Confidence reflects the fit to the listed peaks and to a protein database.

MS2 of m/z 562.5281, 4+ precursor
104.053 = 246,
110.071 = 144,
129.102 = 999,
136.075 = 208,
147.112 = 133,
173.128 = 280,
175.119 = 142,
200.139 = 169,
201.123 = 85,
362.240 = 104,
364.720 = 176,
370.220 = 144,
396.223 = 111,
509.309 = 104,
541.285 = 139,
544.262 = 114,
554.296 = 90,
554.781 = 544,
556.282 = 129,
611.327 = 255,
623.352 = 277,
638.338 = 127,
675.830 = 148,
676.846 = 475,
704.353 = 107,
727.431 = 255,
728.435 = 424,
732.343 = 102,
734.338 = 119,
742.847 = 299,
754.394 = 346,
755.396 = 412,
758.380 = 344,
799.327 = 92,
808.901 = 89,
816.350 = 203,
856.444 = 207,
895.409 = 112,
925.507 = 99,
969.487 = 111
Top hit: RGGVC[+71.0371]STYMADRLQPGHTAR [uncertain]
Observed mass: 2246.083 Da
Assigned peaks:
676.846: y(12)++
758.380: y(13)++
611.327: y(11)++
104.053: imm M
136.075: imm Y
110.071: imm H
370.220: b(4)
175.119: y(1)
541.285: y(5)
638.338: y(6)
544.262: b(5)
895.409: b(8)
396.223: int(LQPG)
704.353: a(7)
732.343: b(7)
808.901: y(14)++

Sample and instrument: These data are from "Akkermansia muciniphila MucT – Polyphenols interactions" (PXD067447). Material from Akkermansia muciniphila ATCC BAA-835 was analysed. Sample conditions: strain: MucT (ATCC BAA-835); material: cells; medium: basal medium; treatment: vehicle control; time: 21 h. The proteins had been digested by trypsin. Instrument: Orbitrap Exploris 480, HCD.